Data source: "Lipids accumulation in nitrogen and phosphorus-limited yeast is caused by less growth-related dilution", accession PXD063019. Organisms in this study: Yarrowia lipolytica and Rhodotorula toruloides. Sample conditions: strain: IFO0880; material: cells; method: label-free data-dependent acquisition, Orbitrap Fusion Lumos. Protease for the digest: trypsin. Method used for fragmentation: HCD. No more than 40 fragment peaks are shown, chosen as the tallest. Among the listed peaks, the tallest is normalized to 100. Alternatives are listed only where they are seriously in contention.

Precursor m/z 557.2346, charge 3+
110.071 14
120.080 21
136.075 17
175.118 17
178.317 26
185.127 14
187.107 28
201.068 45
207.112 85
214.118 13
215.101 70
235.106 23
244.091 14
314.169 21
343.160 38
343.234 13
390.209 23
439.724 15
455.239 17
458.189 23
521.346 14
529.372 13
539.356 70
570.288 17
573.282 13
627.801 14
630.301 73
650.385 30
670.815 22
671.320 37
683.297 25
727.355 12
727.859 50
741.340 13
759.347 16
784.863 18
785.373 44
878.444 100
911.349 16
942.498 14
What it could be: {"GHFLC[Nethylmaleimide]C[Nethylmaleimide]EGGC[Nethylmaleimide]LR": "99%"}
Calculated monoisotopic mass: 1668.6847 Da | Error: -1.6 ppm | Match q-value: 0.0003 | Observed mass: 1668.682 Da
Fragment assignments:
y5: 630.301
b5: 683.297
immonium F: 120.080
b4: 455.239
y1: 175.118
b6: 911.349
y6: 759.347
immonium H: 110.071
y6-H2O: 741.340
y4: 573.282